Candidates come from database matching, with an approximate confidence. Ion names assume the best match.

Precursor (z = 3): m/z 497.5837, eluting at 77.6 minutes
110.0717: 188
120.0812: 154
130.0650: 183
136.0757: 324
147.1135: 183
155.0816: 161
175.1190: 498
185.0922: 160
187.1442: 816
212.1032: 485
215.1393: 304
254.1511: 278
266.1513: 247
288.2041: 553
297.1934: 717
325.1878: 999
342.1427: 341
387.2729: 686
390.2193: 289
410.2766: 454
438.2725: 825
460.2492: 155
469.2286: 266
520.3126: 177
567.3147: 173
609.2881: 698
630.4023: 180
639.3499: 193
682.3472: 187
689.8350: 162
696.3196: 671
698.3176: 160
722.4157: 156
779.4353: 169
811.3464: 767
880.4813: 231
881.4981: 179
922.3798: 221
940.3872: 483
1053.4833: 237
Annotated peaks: {"internal PG": 155.0816, "y1": 175.1190, "internal PGG": 212.1032, "y2": 288.2041, "a4": 297.1934, "b4": 325.1878, "y3": 387.2729, "a5": 410.2766, "b5": 438.2725, "internal PGGIIE": 567.3147, "y4": 609.2881, "y5": 696.3196, "y6": 811.3464, "y7-H2O": 922.3798, "y7": 940.3872, "y8": 1053.4833}
Likeliest peptide: IPGGIIEDSC[Cysteinyl]VLR - 90%
Modifications: cysteinylation on C10
Chemical formula: C62H107N17O21S2
Intensity explained: 60%
Neutral mass: 1489.729 Da
Stretches of unproven order: I1-G4

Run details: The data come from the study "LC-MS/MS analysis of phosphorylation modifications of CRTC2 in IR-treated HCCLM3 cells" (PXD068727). The specimen is from Homo sapiens. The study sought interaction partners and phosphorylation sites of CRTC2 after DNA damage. Conditions of this sample: strain: HCCLM3; material: cells; treatment: ionizing irradiation; extract: CRTC2 pull-down, tryptic digest. Digestion enzyme: trypsin. Spectra were recorded on Orbitrap Eclipse using HCD fragmentation.